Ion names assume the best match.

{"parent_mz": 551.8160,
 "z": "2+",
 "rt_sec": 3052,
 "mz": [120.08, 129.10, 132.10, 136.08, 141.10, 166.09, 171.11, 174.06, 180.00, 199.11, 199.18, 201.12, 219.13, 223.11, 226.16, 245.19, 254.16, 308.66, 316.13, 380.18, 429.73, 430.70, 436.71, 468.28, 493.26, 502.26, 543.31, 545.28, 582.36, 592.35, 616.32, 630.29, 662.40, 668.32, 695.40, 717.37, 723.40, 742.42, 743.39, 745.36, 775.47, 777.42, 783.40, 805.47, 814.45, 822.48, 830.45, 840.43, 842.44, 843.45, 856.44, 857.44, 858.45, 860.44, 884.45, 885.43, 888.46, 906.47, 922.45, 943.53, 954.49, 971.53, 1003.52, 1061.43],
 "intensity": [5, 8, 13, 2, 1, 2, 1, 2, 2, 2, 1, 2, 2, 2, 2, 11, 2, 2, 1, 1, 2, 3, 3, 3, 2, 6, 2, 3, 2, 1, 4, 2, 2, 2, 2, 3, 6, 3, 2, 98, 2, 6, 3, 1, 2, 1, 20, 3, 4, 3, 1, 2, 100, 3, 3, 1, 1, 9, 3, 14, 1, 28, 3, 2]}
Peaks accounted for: 132.10 = y1 | 245.19 = y2 | 254.16 = b2 | 545.28 = b4 | 616.32 = b5 | 308.66 = b5++ | 745.36 = b6 | 858.45 = b7 | 429.73 = b7++ | 971.53 = b8 | 840.43 = b7-H2O | 717.37 = a6 | 830.45 = a7 | 943.53 = a8 | 543.31 = parent-NH3++ | 136.08 = Imm-Y
Candidate: RPQYAEILL
Conf.: confident, 99%
Mods: none
Formula: C51H83N13O14
Monoisotopic mass: 1101.6182 Da
Intensity explained: 71%
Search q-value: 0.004
Protein's organism: Homo sapiens
Order not shown by the fragments: R1-P2, Q3-Y4

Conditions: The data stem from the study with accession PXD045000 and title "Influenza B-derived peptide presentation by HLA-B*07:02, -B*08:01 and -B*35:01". Organism(s): Homo sapiens. Sample conditions: strain: C1R.B*07:02; material: B-lymphoblastoid cells; genotype: transfected with HLA-B*07:02; treatment: uninfected; extract: HLA class I peptides immunopurified with W6/32 antibody; fraction: pool 6. Was there a digestion step? No, the peptides were measured without protease treatment. The measurements were made on Q Exactive.